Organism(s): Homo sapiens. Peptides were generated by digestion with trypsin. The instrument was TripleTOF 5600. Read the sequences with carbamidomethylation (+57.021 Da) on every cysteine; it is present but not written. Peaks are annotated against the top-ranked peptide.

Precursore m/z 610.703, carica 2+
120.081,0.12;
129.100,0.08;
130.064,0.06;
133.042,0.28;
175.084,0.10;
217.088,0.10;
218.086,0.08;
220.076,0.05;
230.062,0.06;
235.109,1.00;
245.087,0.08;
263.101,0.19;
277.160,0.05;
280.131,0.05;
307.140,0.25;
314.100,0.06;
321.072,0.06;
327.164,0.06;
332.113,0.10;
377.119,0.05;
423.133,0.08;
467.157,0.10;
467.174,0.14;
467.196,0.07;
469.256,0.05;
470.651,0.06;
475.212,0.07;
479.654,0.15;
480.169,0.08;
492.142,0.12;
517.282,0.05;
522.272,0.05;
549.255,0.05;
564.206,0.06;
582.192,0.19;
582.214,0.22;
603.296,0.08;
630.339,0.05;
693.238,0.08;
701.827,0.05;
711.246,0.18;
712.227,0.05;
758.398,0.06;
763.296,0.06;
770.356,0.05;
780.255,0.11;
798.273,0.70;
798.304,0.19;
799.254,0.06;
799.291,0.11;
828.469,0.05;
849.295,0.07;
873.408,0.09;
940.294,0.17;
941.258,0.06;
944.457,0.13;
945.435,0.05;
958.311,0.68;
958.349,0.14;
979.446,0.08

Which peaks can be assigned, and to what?
120.08,imm. F
129.10,y(1)-H2O
133.04,imm. C(cam)
235.11,a(2)
245.09,b(2)-H2O
263.10,b(2)
307.14,y(2)
423.13,b(3)
467.17,y(3)
470.65,y(7)-H2O++
479.65,y(7)++
492.14,internal CSED
582.19,y(4)
693.24,y(5)-H2O
711.25,y(5)
780.26,y(6)-H2O
798.27,y(6)
940.29,y(7)-H2O
958.31,y(7)

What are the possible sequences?
DFCSEDCCK (prob. 99%)

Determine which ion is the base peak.
That's a(2) at m/z 235.109, in other words the first 2 residues (DF), charge 1+, minus CO.

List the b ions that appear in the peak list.
b2 and b3.